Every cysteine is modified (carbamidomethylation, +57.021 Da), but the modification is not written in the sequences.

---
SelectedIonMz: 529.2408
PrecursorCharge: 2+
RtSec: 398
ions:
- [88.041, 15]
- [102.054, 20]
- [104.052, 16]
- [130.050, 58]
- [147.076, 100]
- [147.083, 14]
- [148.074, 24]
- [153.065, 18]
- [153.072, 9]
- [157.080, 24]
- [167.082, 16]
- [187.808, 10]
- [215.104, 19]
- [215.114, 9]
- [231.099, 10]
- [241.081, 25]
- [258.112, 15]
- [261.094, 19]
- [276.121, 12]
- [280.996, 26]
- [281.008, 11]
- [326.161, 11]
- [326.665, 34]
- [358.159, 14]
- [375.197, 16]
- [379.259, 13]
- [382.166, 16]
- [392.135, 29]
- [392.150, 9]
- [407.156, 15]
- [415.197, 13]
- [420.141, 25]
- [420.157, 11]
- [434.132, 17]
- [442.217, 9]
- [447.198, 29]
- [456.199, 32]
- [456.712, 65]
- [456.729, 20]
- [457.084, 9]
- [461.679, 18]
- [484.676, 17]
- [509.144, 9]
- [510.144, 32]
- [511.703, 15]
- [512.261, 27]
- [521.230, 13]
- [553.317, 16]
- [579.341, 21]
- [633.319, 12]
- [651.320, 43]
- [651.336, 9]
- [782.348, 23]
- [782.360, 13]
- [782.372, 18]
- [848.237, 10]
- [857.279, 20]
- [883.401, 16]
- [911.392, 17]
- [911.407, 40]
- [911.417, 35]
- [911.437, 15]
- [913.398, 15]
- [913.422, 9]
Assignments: no ion series assigned
Putative peptide: unidentified
Neutral mass: 1056.467 Da

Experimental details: The sample under study is from Homo sapiens. Conditions of this sample: run type: pooled QC; method: iterative MS/MS, 4 µl injection, HSA/immunoglobulin depleted. Proteins were subjected to digestion with trypsin. Tandem mass spectra were obtained by CID.